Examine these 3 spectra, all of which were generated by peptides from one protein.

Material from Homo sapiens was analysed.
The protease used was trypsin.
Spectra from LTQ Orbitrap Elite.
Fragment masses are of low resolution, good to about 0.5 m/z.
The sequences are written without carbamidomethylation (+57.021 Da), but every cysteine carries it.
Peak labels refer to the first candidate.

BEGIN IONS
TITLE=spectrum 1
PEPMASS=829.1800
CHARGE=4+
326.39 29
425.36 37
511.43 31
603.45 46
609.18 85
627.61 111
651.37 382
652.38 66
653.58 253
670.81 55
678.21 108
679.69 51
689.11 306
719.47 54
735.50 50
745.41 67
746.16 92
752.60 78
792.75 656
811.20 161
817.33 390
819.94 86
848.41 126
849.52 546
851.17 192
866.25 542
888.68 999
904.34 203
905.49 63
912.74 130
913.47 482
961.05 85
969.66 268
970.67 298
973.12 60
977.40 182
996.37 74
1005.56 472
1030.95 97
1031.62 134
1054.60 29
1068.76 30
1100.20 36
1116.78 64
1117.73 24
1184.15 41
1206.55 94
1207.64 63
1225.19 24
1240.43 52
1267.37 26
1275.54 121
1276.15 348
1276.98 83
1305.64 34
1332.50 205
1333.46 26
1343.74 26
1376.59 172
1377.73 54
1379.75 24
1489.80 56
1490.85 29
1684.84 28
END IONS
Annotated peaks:
- 326.39: y5++
- 425.36: y3
- 609.18: y16+++
- 627.61: y11++
- 651.37: y5
- 652.38: y5 M+1
- 653.58: b13++
- 678.21: y12++
- 689.11: b14++
- 719.47: b8
- 735.50: y13++
- 745.41: b15++
- 746.16: y20+++
- 792.75: y14++
- 848.41: b9-H2O
- 866.25: b17++ or b9
- 904.34: y16-H2O++ or y16-NH3++
- 913.47: y16++
- 969.66: y17++
- 1030.95: b20++
- 1054.60: y19++
- 1116.78: y10
- 1117.73: y10 M+1
- 1206.55: b12
- 1207.64: b12 M+1
- 1275.54: b25++
- 1305.64: b13
- 1332.50: b26++
- 1376.59: b14
- 1377.73: b14 M+1
- 1489.80: b15
- 1490.85: b15 M+1
Suggested sequence: GAGTVFDAFPDQVAIQLNDTHPALAIPELMR(+6) (0.99)

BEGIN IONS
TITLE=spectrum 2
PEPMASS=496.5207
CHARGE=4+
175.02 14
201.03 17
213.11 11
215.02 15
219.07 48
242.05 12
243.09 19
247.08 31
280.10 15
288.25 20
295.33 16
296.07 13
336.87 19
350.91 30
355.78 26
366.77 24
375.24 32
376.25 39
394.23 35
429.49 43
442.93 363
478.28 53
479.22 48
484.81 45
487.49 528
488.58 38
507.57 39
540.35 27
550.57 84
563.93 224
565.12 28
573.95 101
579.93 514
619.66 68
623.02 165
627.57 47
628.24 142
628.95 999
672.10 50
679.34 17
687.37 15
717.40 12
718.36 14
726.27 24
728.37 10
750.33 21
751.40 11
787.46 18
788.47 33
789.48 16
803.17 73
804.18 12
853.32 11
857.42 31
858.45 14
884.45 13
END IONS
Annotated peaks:
- 219.07: a2
- 375.24: y3-H2O
- 394.23: y6++
- 442.93: y7++
- 507.57: y8++
- 540.35: y4
- 550.57: b9++
- 563.93: y9++
- 573.95: b14+++ or y14-H2O+++
- 579.93: y14+++
- 623.02: y15-H2O+++ or y15-NH3+++
- 628.24: y10++
- 672.10: y11++
- 803.17: y13++
- 857.42: b7
- 858.45: b7 M+1
Suggested sequence: VFK(+4)DFSELEPDK(+4)FQNK(+4) (0.99)

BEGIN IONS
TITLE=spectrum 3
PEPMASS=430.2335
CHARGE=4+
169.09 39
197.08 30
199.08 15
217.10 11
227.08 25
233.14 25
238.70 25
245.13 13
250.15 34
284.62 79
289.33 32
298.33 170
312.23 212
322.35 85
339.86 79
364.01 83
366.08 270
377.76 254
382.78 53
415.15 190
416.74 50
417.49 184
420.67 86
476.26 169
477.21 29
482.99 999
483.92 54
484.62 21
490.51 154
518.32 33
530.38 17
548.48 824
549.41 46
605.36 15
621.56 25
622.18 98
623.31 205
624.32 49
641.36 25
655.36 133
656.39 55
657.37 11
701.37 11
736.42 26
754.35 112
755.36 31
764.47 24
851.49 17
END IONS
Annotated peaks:
- 233.14: b2-NH3
- 238.70: b4++
- 250.15: b2
- 312.23: b5++
- 322.35: y8+++
- 366.08: y9+++
- 377.76: b6++ or y6++
- 415.15: y10+++
- 476.26: b4
- 477.21: b4 M+1
- 482.99: y8++ or b8++
- 490.51: y12+++
- 518.32: y4
- 548.48: y9++
- 622.18: y10++
- 623.31: b5
- 624.32: b5 M+1
- 655.36: y5
- 656.39: y5 M+1
- 754.35: b6 or y6
- 851.49: y7
Suggested sequence: SR(+6)PEFMLPVHFYGK(+4) (0.99)

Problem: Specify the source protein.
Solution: Glycogen phosphorylase, liver form (PYGL, P06737).

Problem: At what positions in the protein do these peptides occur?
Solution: SRPEFMLPVHFYGK (193-206), GAGTVFDAFPDQVAIQLNDTHPALAIPELMR (322-352), VFKDFSELEPDKFQNK (468-483).

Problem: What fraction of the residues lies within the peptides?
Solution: They account for 61 of the protein's 847 residues (7%).